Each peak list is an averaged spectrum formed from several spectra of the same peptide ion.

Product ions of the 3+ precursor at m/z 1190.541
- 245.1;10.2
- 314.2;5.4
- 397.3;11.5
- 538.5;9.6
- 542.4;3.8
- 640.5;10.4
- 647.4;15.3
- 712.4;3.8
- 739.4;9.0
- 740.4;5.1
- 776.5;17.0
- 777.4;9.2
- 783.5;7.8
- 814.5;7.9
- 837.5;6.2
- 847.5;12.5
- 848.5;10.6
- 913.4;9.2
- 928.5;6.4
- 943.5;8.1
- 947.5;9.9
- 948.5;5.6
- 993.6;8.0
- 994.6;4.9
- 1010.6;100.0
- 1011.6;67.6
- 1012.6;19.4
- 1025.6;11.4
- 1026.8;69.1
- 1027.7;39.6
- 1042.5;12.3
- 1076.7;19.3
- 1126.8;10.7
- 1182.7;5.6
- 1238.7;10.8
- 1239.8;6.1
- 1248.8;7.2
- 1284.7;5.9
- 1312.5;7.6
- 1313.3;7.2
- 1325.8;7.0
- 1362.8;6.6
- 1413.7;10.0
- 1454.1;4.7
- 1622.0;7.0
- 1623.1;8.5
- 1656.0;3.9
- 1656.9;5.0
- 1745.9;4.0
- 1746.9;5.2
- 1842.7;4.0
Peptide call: M[+15.9949]PSEDSLAVEIETVPIDAN[+0.9840]ESSEVPHEQQTDR 80%; alternatively anything else 20%
Peak annotations: {"245.1": "b2", "314.2": "b3-H2O", "538.5": "b10++", "647.4": "y5", "776.5": "y6 or b7", "847.5": "b8", "913.4": "y7", "928.5": "b9-H2O", "993.6": "y8-NH3", "994.6": "y8-NH3 iso1", "1010.6": "y8", "1011.6": "y8 iso1", "1026.8": "y18++", "1076.7": "y19++", "1182.7": "y21-H2O++", "1238.7": "y10", "1239.8": "y10 iso1", "1312.5": "y23++", "1325.8": "y11", "1656.9": "y14", "1842.7": "y16"}

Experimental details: The sample comes from Zea mays. Fragmentation method: HCD. Low-resolution MS/MS; allow 0.5 m/z on fragment masses.